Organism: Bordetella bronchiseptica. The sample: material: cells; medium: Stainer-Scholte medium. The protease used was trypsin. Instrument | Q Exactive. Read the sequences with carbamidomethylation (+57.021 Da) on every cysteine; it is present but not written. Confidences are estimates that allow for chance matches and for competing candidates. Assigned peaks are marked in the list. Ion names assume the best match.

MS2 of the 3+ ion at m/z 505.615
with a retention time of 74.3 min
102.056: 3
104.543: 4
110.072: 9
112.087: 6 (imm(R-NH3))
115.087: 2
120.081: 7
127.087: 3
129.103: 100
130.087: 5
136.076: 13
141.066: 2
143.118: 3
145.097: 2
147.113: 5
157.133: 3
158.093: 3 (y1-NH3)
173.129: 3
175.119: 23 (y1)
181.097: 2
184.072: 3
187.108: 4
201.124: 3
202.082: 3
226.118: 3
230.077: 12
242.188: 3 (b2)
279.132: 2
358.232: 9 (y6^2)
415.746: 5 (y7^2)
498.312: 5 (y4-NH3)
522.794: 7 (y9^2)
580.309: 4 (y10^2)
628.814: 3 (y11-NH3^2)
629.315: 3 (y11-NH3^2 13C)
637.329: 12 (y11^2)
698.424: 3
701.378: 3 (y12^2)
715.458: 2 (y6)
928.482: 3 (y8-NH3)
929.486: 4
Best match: IKNDVDDSLALRR
Reliability: 99%
Modified residues: none
Elemental formula: C63H111N21O22
Calculated mass: 1513.8213 Da
Share of listed intensity explained: 31%
Cleavages seen: 7 of 12
Protein: Succinate dehydrogenase iron-sulfur subunit (L490_3451, A0ABR4RIG5)
Protein positions: 45-57
Protein's organism: Bordetella bronchiseptica
Residues the ladder does not order: V5-D6, S8-R12